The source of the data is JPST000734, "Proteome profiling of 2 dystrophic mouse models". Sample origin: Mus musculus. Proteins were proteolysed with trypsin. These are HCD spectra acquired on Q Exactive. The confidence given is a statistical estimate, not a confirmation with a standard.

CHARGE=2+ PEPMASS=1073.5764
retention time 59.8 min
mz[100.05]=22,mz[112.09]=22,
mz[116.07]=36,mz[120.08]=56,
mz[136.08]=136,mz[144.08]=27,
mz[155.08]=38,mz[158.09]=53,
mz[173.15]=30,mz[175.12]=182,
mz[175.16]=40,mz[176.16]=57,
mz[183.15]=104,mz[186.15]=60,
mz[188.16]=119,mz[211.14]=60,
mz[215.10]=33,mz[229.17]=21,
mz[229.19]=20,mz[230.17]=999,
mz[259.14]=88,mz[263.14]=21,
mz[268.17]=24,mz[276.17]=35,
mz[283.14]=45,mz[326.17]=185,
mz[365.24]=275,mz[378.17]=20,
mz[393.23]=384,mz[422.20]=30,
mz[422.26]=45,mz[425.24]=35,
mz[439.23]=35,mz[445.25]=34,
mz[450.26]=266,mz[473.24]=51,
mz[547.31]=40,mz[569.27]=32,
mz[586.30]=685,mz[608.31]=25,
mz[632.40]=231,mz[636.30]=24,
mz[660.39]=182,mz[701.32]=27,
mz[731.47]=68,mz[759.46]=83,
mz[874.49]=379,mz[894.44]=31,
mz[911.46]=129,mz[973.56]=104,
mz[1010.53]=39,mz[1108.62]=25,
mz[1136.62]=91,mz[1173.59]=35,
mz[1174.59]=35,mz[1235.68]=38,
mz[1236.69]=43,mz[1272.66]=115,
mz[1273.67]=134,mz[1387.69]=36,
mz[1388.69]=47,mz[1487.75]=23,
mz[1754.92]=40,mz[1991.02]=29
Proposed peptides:
1. [+229.1629]-YGPIVDVYVPLDFYTR | confident
Mods: a TMT 6/10/11-plex tag on the N-terminus; Elemental formula: C101[13C]4H153N20[15N]O27; Monoisotopic mass: 2145.1349 Da; Mass error: +1.5 ppm; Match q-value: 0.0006; Observed mass: 2145.138 Da; Stretches of unproven order: P10-L11
Identified fragments:
mz[100.05]=22 <?>,mz[112.09]=22 <Imm-R-NH3>,
mz[116.07]=36 <?>,mz[120.08]=56 <Imm-F>,
mz[136.08]=136 <Imm-Y>,mz[144.08]=27 <?>,
mz[155.08]=38 <internal GP>,mz[158.09]=53 <y1-NH3>,
mz[173.15]=30 <?>,mz[175.12]=182 <y1>,
mz[175.16]=40 <?>,mz[176.16]=57 <?>,
mz[183.15]=104 <internal PI-CO>,mz[186.15]=60 <?>,
mz[188.16]=119 <?>,mz[211.14]=60 <internal PI>,
mz[215.10]=33 <internal VD>,mz[229.17]=21 <?>,
mz[229.19]=20 <?>,mz[230.17]=999 <tag ion>,
mz[259.14]=88 <y2-NH3>,mz[263.14]=21 <internal VY>,
mz[268.17]=24 <internal GPI>,mz[276.17]=35 <y2>,
mz[283.14]=45 <?>,mz[326.17]=185 <internal PLD>,
mz[365.24]=275 <a1>,mz[378.17]=20 <internal DVY>,
mz[393.23]=384 <b1>,mz[422.20]=30 <y3-NH3>,
mz[422.26]=45 <a2>,mz[425.24]=35 <internal PIVD>,
mz[439.23]=35 <y3>,mz[445.25]=34 <?>,
mz[450.26]=266 <b2>,mz[473.24]=51 <internal PLDF>,
mz[547.31]=40 <b3>,mz[569.27]=32 <y4-NH3>,
mz[586.30]=685 <y4>,mz[608.31]=25 <?>,
mz[632.40]=231 <a4>,mz[636.30]=24 <internal PLDFY>,
mz[660.39]=182 <b4>,mz[701.32]=27 <y5>,
mz[731.47]=68 <a5>,mz[759.46]=83 <b5>,
mz[874.49]=379 <b6>,mz[894.44]=31 <y7-NH3>,
mz[911.46]=129 <y7>,mz[973.56]=104 <b7>,
mz[1010.53]=39 <y8>,mz[1108.62]=25 <a8>,
mz[1136.62]=91 <b8>,mz[1173.59]=35 <y9>,
mz[1174.59]=35 <y9 13C>,mz[1235.68]=38 <b9>,
mz[1236.69]=43 <b9 13C>,mz[1272.66]=115 <y10>,
mz[1273.67]=134 <y10 13C>,mz[1387.69]=36 <y11>,
mz[1388.69]=47 <y11 13C>,mz[1487.75]=23 <?>,
mz[1754.92]=40 <?>,mz[1991.02]=29 <?>